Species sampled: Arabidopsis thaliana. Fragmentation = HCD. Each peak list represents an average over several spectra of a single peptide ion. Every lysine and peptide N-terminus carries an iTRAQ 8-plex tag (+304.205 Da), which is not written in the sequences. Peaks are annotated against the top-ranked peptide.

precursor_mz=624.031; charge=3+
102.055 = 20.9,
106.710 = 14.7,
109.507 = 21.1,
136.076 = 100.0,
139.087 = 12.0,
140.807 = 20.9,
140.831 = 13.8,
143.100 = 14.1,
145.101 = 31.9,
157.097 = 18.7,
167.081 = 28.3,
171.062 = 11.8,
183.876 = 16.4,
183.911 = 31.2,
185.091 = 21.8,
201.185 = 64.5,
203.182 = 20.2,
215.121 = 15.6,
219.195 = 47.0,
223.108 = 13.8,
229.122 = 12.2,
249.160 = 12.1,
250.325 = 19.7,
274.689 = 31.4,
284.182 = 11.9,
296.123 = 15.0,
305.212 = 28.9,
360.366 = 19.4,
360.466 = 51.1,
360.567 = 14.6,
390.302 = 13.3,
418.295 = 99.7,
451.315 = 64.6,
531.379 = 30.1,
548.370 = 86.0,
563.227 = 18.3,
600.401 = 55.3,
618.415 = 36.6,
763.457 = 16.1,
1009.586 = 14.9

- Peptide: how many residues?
  11 amino acid residues.

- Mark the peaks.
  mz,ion
451.32,y1
548.37,y2
274.69,y2++
418.30,b1
531.38,b2
618.42,b3
1009.59,b6
600.40,b3-H2O
763.46,b4-H2O
390.30,a1
157.10,int PS-CO
167.08,int PS-H2O
185.09,int PS
229.12,int LD
102.06,immonium E
136.08,immonium Y
305.21,tag ion

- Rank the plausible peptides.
  ILSYLDPSEPK
Confidence: 0.99

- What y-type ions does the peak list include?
  y1 and y2.

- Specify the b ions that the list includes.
  b1, b2, b3 and b6.

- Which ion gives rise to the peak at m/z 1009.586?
  That peak, m/z 1009.586, is b6: the first 6 residues (ILSYLD), charge 1+.